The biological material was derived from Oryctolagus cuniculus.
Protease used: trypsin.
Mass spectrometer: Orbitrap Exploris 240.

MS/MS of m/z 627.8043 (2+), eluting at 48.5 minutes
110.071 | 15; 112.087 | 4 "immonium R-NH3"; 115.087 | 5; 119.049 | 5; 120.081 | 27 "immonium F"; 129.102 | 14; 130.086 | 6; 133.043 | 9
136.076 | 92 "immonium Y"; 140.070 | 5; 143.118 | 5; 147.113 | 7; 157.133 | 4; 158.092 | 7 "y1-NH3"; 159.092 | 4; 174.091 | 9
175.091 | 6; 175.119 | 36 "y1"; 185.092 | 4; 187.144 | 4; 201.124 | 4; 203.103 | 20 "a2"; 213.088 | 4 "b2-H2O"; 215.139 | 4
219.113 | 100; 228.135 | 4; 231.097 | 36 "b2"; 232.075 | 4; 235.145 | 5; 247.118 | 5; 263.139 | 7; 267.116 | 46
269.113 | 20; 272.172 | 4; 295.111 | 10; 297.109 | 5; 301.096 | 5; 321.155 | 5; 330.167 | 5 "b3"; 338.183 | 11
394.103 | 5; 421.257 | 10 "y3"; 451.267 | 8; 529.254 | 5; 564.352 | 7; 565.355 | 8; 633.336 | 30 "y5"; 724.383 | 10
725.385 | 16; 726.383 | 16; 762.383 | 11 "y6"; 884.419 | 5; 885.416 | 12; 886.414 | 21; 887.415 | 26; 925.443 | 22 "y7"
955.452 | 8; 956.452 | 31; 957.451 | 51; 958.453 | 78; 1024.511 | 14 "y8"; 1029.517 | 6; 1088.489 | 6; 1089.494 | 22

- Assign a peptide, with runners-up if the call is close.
  TEVYEPDVFR
Conf.: 99%

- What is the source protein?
  Alpha-2-macroglobulin (A2M, G1SQ70), residues 693 to 702.

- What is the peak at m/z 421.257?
  m/z 421.257 represents y3, namely the last 3 residues (VFR), charge 1+.

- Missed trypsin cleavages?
  Missed cleavages: none.